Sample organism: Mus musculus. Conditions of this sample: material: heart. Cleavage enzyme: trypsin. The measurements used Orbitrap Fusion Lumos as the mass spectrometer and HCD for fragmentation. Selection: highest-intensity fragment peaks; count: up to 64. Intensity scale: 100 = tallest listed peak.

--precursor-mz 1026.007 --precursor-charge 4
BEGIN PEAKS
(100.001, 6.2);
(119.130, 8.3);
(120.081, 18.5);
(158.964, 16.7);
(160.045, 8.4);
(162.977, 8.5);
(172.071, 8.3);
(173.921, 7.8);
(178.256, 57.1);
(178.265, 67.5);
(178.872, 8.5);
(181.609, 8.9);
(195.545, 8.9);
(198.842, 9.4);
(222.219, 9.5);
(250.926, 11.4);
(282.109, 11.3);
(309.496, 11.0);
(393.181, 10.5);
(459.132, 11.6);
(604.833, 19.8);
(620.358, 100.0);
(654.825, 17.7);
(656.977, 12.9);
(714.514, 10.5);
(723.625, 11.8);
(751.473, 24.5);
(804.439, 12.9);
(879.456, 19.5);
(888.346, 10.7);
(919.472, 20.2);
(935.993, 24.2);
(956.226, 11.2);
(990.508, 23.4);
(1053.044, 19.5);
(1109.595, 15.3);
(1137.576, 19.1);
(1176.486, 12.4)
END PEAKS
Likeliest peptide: [TMTpro]-SLDPSDAFNGVDC[Carbamidomethyl]NSLSFLSVFTDGDLGDSGK[TMTpro]R (90%)
Modified residues: a TMTpro tag on the N-terminus, carbamidomethylation on C13 and a TMTpro tag on K32 | Elemental formula: C164[13C]14H276N42[15N]4O62S | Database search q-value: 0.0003 | Protein: Clustered mitochondria protein homolog (Cluh, Q5SW19) | Residues: 141-173 | Organism: Mus musculus | Measured neutral mass: 4099.999 Da | Residues whose order the peaks leave open: S1-D3, P4-S5, N9-S15, S17-F18, S20-D24, G25-D29, S30-R33
Peak annotations:
BEGIN PEAKS
(100.001, 6.2) = none;
(119.130, 8.3) = none;
(120.081, 18.5) = imm F;
(158.964, 16.7) = none;
(160.045, 8.4) = none;
(162.977, 8.5) = none;
(172.071, 8.3) = internal NG;
(173.921, 7.8) = none;
(178.256, 57.1) = none;
(178.265, 67.5) = none;
(178.872, 8.5) = none;
(181.609, 8.9) = none;
(195.545, 8.9) = none;
(198.842, 9.4) = none;
(222.219, 9.5) = none;
(250.926, 11.4) = none;
(282.109, 11.3) = none;
(309.496, 11.0) = none;
(393.181, 10.5) = none;
(459.132, 11.6) = none;
(604.833, 19.8) = y9 2+;
(620.358, 100.0) = b3;
(654.825, 17.7) = none;
(656.977, 12.9) = none;
(714.514, 10.5) = none;
(723.625, 11.8) = none;
(751.473, 24.5) = y4;
(804.439, 12.9) = b5;
(879.456, 19.5) = y14 2+;
(888.346, 10.7) = none;
(919.472, 20.2) = b6;
(935.993, 24.2) = y15 2+;
(956.226, 11.2) = none;
(990.508, 23.4) = b7;
(1053.044, 19.5) = y17 2+;
(1109.595, 15.3) = y18 2+;
(1137.576, 19.1) = b8;
(1176.486, 12.4) = none
END PEAKS